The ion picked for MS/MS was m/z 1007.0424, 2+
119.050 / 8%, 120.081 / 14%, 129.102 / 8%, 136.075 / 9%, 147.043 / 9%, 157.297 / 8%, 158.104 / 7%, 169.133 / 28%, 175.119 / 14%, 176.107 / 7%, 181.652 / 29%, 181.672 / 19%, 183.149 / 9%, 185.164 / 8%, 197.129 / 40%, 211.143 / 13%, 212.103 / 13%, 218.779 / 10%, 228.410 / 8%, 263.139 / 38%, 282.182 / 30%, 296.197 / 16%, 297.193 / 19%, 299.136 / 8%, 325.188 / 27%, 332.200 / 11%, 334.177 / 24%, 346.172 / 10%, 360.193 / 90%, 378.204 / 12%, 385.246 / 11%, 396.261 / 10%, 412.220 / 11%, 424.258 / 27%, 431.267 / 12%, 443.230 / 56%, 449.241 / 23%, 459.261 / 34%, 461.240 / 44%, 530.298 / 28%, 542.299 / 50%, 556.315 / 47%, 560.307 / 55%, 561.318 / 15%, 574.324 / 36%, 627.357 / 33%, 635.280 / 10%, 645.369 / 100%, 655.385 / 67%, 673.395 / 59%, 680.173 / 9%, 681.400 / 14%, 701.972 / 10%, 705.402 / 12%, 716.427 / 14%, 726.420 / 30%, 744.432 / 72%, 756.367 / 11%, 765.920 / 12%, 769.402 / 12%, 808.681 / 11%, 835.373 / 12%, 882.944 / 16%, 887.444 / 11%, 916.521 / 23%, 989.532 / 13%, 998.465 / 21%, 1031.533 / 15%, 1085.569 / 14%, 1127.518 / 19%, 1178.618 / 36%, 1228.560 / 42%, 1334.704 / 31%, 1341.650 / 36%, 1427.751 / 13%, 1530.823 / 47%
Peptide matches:
#1 NSPLAPVGVFDSGVGGLTVAR	probable
PTMs: none; Monoisotopic mass: 2012.0691 Da; Mass error: +0.6 ppm; Explained intensity: 18%; Bond coverage: 9 of 20; Protein's organism: Mycobacterium tuberculosis; Neutral mass: 2012.070 Da
Annotated peaks:
175.119,y1
673.395,y7
916.521,y10
1031.533,y11
1178.618,y12
1334.704,y14
1530.823,y16
765.920,y16 2+
299.136,b3
412.220,b4
655.385,y7-H2O
120.081,Imm-F

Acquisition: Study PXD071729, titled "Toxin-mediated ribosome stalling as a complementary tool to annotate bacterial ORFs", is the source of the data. Species of origin: Mycobacterium tuberculosis H37Rv. Proteolysis: trypsin. The instrument used was Orbitrap Eclipse.